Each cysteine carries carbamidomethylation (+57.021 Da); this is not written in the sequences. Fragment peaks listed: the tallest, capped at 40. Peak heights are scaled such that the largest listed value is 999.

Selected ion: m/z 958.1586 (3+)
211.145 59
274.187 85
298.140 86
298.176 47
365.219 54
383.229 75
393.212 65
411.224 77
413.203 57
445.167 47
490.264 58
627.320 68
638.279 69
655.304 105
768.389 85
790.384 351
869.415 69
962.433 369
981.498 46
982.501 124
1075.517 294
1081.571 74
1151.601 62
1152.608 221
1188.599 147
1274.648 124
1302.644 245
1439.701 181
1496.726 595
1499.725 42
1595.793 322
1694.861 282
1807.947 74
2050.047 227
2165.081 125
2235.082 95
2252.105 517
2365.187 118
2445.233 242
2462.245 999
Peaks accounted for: y22 = 2462.245; y13 = 1496.726; y20 = 2252.105; y8 = 962.433; y6 = 790.384; y14 = 1595.793; y9 = 1075.517; y15 = 1694.861; y11 = 1302.644; y22-NH3 = 2445.233; y18 = 2050.047; y12 = 1439.701; y10 = 1188.599; y19 = 2165.081; y21 = 2365.187; int. PLSDNQ = 655.304; y20-NH3 = 2235.082; b3 = 298.140; y2 = 274.187; b4 = 411.224; a4 = 383.229; y16 = 1807.947; y5 = 627.320; b4-H2O = 393.212; int. LP = 211.145; y4 = 490.264; int. PLSD = 413.203; int. SDNQ = 445.167; int. SLP = 298.176
Candidate: [-17.0265]-QVSLPLSDNQIVVGHNIIGDYHSEVR (prob. 0.99)
Mods: cyclisation to pyroglutamate on the N-terminus
Molecular formula: C126H198N36O41
Calculated monoisotopic mass: 2871.4515 Da
Mass error: +0.9 ppm
Share of listed intensity explained: 86%
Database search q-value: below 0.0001
Observed mass: 2871.454 Da
Residues whose order the peaks leave open: Q1-S3, N9-Q10, G19-D20, S23-E24, V25-R26

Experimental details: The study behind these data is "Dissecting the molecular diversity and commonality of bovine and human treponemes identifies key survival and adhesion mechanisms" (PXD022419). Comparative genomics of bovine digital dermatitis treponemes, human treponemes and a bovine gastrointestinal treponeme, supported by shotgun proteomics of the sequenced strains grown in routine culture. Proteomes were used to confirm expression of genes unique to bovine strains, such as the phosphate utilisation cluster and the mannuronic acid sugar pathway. Recorded for this sample: organism: Treponema phagedenis; material: cell pellet. Protein digestion was performed with trypsin. MS used: Q Exactive.